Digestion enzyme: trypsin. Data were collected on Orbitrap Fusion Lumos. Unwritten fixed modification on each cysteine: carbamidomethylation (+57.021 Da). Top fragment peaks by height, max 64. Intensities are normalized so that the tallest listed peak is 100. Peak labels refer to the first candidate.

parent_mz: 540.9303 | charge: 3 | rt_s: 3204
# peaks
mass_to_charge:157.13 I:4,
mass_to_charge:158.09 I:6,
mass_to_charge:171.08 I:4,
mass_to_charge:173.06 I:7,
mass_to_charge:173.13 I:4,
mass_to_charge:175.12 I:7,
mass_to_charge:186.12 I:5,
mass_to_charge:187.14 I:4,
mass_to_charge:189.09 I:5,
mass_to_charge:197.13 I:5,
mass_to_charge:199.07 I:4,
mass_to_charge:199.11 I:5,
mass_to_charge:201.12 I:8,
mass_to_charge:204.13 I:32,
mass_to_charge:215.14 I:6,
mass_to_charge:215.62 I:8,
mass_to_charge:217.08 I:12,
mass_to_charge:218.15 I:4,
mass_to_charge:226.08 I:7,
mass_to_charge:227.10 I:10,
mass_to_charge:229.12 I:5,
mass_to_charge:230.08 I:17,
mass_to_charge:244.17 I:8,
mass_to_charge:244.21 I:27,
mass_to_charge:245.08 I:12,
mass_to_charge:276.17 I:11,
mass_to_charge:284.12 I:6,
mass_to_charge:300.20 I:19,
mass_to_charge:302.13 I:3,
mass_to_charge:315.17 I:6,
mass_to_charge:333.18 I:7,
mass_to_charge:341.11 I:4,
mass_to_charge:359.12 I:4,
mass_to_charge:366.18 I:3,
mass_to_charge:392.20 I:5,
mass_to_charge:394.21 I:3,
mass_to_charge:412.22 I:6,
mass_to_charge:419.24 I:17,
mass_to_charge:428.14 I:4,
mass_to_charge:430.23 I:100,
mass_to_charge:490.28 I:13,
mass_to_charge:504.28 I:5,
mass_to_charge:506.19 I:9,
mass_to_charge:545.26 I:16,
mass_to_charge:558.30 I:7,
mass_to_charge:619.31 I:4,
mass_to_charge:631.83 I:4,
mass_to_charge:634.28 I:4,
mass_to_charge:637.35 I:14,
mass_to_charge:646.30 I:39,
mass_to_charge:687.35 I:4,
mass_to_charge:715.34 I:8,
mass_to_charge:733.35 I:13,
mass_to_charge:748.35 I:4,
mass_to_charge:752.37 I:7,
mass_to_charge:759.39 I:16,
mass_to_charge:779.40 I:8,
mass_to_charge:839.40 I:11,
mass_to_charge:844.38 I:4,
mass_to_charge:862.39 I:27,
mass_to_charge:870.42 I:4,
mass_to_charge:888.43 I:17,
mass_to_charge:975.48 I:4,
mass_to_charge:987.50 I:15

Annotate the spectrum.
y2 = 204.13 | y3 = 333.18 | y4 = 430.23 | y4^2+ = 215.62 | y5 = 545.26 | y6 = 646.30 | y7 = 759.39 | y8 = 888.43 | y9 = 987.50 | y10^2+ = 558.30 | y11^2+ = 631.83 | b3 = 230.08 | b4 = 359.12 | b5 = 506.19 | b6 = 634.28 | b7 = 733.35 | b8 = 862.39 | b9 = 975.48 | y2-H2O = 186.12 | y3-H2O = 315.17 | y4-H2O = 412.22 | y8-H2O = 870.42 | y12-H2O^2+ = 687.35 | b4-H2O = 341.11 | b7-H2O = 715.34 | b8-H2O = 844.38 | internal GD = 173.06 | internal IT-CO = 187.14 | internal TD-CO = 189.09 | internal IT-H2O = 197.13 | internal TD-H2O = 199.07 | internal PE-CO = 199.11 | internal VE-CO = 201.12 | internal IT = 215.14 | internal TD = 217.08 | internal PE = 227.10 | internal VE = 229.12 | internal DE = 245.08 | internal FK = 276.17 | internal PEG = 284.12 | internal EFKV = 504.28

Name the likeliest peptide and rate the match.
GGDEFKVEITDPEGK (0.99)

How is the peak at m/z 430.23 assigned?
The peak at m/z 430.23 is the ion y4, which here means the last 4 residues (PEGK), charge 1+.

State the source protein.
Filamin 2, putative (EHI_104630, C4LZ72), residues 492 to 506.

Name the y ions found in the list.
y2, y3, y4, y5, y6, y7, y8, y9, y10 and y11.

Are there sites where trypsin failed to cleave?
1 found, after K6.